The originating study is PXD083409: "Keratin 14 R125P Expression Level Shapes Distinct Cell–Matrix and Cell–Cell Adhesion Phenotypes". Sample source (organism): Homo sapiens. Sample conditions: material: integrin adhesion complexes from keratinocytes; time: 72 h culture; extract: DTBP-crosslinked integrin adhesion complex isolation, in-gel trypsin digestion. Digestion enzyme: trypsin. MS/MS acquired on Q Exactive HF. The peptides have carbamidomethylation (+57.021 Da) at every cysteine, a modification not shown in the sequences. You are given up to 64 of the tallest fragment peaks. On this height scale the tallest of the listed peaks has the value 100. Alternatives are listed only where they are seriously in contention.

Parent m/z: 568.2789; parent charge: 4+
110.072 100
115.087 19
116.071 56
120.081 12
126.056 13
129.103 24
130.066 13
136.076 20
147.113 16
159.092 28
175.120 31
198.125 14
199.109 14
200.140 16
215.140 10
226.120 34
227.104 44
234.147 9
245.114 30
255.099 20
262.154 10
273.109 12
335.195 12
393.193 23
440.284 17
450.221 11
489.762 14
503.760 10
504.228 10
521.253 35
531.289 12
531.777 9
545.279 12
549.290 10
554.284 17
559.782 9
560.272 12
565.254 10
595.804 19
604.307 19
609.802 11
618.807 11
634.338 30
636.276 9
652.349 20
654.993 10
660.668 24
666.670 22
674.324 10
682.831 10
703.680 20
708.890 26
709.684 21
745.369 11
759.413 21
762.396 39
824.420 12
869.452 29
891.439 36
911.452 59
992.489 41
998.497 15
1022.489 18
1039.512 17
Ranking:
1) [Acetyl]-TEELNREVAGHTEQLQMSR (prob. 90%)
PTMs: acetylation on the N-terminus | Theoretical neutral mass: 2269.0757 Da | Precursor mass error: +4.7 ppm | Intensity explained: 40% | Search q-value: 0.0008 | Source protein: Keratin, type I cytoskeletal 19 (KRT19, P08727) | Protein's organism: Homo sapiens | Neutral mass: 2269.086 Da
Identified fragments:
110.072: imm H
116.071: a1+
175.120: y1+
245.114: a2+
255.099: b2-H2O+
262.154: y2+
273.109: b2+
393.193: y3+
504.228: y4-NH3+
521.253: y4+
634.338: y5+
666.670: y17+++
709.684: y18+++
745.369: y6-NH3+
762.396: y6+
891.439: y7+
992.489: y8+